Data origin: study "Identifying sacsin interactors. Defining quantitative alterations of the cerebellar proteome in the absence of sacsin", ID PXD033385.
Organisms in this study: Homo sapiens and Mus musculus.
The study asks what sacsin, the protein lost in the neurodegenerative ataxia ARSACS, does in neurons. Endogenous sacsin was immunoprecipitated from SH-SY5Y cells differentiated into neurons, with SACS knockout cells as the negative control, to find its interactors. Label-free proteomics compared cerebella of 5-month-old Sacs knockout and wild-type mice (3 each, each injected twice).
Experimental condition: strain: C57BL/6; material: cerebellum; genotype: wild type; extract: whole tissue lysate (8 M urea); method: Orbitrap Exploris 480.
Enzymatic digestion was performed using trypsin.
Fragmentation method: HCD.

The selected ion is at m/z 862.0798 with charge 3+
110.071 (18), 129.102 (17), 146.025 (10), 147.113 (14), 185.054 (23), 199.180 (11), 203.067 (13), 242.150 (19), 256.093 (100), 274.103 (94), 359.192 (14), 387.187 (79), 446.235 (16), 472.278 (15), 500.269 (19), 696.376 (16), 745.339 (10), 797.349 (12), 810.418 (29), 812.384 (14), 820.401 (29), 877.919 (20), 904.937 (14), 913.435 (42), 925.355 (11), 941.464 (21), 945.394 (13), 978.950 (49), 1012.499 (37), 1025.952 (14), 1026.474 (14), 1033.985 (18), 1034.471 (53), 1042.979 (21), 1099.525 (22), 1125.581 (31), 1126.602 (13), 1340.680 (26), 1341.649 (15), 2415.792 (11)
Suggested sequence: DSALIQMADGNQSQLAMNHLNGQK
Estimated confidence: 99%
Molecular formula: C105H174N34O38S2
Bonds covered: 16 of 23
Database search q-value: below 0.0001
Order not shown by the fragments: D1-S2, G10-Q12, S13-Q14, H19-L20, N21-Q23
Matched peaks: {"b3-18": 256.093, "b3": 274.103, "b4": 387.187, "y19-17^2": 1034.471, "y18^2": 978.950, "y17^2": 913.435, "y9": 1012.499, "y10": 1125.581, "y7": 810.418, "y15^2": 820.401, "y12": 1340.680, "b2-18": 185.054, "y20^2": 1099.525, "y8": 941.464, "y19^2": 1042.979, "y16^2": 877.919, "b5": 500.269, "internal IQ": 242.150, "y19-18^2": 1033.985, "H immonium": 110.071, "y1-18": 129.102, "y6": 696.376, "y4": 446.235, "a5": 472.278, "y1": 147.113, "a4": 359.192, "b2": 203.067}